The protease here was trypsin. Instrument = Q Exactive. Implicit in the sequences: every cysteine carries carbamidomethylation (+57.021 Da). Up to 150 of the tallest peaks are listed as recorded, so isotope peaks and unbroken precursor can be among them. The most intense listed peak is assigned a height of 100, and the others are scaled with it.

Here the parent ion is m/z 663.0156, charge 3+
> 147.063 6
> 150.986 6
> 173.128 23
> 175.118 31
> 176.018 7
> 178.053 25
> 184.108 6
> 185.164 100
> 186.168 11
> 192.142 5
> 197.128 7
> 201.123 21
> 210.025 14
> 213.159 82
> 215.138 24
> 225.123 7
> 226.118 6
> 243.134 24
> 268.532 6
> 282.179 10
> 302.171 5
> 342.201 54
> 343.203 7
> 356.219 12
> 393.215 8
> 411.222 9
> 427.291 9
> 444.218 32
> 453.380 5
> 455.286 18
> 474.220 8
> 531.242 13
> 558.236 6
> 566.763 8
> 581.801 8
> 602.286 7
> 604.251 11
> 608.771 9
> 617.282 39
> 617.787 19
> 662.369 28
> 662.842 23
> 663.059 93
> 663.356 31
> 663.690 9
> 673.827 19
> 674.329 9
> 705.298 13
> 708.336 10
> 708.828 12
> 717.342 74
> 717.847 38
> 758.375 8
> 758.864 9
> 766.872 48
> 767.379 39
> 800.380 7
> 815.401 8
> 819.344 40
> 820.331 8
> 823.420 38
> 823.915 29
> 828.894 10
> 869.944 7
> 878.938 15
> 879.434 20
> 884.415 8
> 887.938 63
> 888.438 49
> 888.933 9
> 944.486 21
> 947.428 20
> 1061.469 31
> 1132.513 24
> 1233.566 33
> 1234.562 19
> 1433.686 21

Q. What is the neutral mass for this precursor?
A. Using (m/z − 1.00728) × 3, the mass is 1986.025 Da.

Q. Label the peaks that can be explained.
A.
175.118 → y1
444.218 → y4
604.251 → y5
705.298 → y6
819.344 → y7
947.428 → y8
474.220 → y8++
1061.469 → y9
531.242 → y9++
1132.513 → y10
566.763 → y10++
1233.566 → y11
617.282 → y11++
673.827 → y12++
1433.686 → y13
717.342 → y13++
766.872 → y14++
823.420 → y15++
887.938 → y16++
944.486 → y17++
213.159 → b2
342.201 → b3
455.286 → b4
608.771 → y11-NH3++
708.336 → y13-H2O++
708.828 → y13-NH3++
878.938 → y16-H2O++
879.434 → y16-NH3++
185.164 → a2
427.291 → a4
173.128 → internal SI-CO
197.128 → internal IT-H2O
201.123 → internal SI
215.138 → internal IT
225.123 → internal LE-H2O
243.134 → internal LE
302.171 → internal SIT
356.219 → internal LEL
186.168 → a2 M+1
343.203 → b3 M+1
617.787 → y11++ M+1
674.329 → y12++ M+1
717.847 → y13++ M+1
767.379 → y14++ M+1
823.915 → y15++ M+1
888.438 → y16++ M+1
888.933 → y16++ M+2
1234.562 → y11 M+1

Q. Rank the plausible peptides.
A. VLELVSITANKNTCPGDR
Conf.: confident, 99%

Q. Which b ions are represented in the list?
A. b2, b3 and b4.

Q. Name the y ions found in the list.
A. y1, y4, y5, y6, y7, y8, y9, y10, y11, y12, y13, y14, y15, y16 and y17.